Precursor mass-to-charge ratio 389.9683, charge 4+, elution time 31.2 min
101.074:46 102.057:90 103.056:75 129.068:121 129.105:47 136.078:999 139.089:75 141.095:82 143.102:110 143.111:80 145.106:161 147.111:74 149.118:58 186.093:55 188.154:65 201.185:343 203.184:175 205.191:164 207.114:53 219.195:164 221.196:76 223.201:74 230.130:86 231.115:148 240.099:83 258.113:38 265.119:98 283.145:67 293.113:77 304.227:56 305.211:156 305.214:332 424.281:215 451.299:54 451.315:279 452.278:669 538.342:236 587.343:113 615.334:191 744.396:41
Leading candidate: (+304.21)-FYEQFSK(+304.21)
Reliability: near certain
Could also be: none in contention
Mods: an iTRAQ 8-plex tag on the N-terminus and an iTRAQ 8-plex tag on K7
Elemental formula: C60[13C]14H109N15[15N]2O19
Calculated mass: 1555.8496 Da
Precursor mass error: -3.5 ppm
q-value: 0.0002
Protein: Heat shock protein 90 alpha family class A member 1 (HSP90AA1, A0ABI7XXT9)
Residues: 493-499
Protein's organism: Felis catus
Precursor neutral mass: 1555.844 Da
Residues whose order the peaks leave open: Q4-F5
Peak identities:
451.315,y_1
538.342,y_2
452.278,b_1
615.334,b_2
744.396,b_3
424.281,a_1
587.343,a_2
293.113,int. YE
136.078,imm. Y
305.211,intact tag

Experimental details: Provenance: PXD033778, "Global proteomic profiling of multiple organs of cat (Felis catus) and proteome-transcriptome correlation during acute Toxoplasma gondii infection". Organism(s): Felis catus. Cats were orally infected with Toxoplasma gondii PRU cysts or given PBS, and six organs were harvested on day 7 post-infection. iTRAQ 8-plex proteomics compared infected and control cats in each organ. Sample conditions: time: 7 days post-infection. The digesting enzyme was trypsin. Instrument | TripleTOF 5600.